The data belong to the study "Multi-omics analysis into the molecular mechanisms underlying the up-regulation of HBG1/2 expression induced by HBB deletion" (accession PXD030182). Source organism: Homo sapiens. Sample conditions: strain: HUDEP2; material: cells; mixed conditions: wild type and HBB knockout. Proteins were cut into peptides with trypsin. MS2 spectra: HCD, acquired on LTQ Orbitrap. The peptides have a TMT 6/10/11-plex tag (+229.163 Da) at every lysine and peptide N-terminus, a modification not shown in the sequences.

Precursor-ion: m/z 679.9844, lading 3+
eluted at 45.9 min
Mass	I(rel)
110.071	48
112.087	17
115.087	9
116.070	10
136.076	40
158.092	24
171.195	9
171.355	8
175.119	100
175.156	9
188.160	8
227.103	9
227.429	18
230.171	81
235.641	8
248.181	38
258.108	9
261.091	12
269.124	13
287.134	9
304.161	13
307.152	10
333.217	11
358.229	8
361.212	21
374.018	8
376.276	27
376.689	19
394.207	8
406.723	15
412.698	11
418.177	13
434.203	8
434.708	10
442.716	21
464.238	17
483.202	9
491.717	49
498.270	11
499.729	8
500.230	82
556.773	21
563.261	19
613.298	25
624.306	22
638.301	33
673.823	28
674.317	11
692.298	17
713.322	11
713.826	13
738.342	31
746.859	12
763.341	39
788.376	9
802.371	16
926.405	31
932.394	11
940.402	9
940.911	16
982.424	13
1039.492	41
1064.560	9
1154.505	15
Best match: MHDRDDLYAEQMER (confident)
PTMs: only the fixed ones; Elemental formula: C81[13C]4H133N24[15N]O29S2; Error: +3.3 ppm; Intensity explained: 73%; Bond coverage: 12 of 13; Protein match: FACT complex subunit SPT16 (SUPT16H, Q9Y5B9); Residues: 757-770; Organism: Homo sapiens; Precursor neutral mass: 2036.931 Da; Termini: one end was not made by the enzyme
Assignments: y1 = 175.12, y2 = 304.16, y4 = 563.26, y5 = 692.30, y6 = 763.34, y7 = 926.41, y8 = 1039.49, y9 = 1154.51, y11(2+) = 713.32, b1 = 361.21, b2 = 498.27, b3 = 613.30, b3(2+) = 307.15, b5(2+) = 442.72, b6(2+) = 500.23, b7(2+) = 556.77, b8(2+) = 638.30, b9(2+) = 673.82, b10(2+) = 738.34, b11(2+) = 802.37, y1-NH3 = 158.09, y2-NH3 = 287.13, y3-NH3 = 418.18, b4-NH3(2+) = 376.69, b5-NH3(2+) = 434.20, b6-NH3 = 982.42, b6-NH3(2+) = 491.72, a1 = 333.22, internal EQ = 258.11, internal ME = 261.09, H immonium = 110.07, R-NH3 immonium = 112.09, Y immonium = 136.08, whole tag = 230.17, y11(2+)+i = 713.83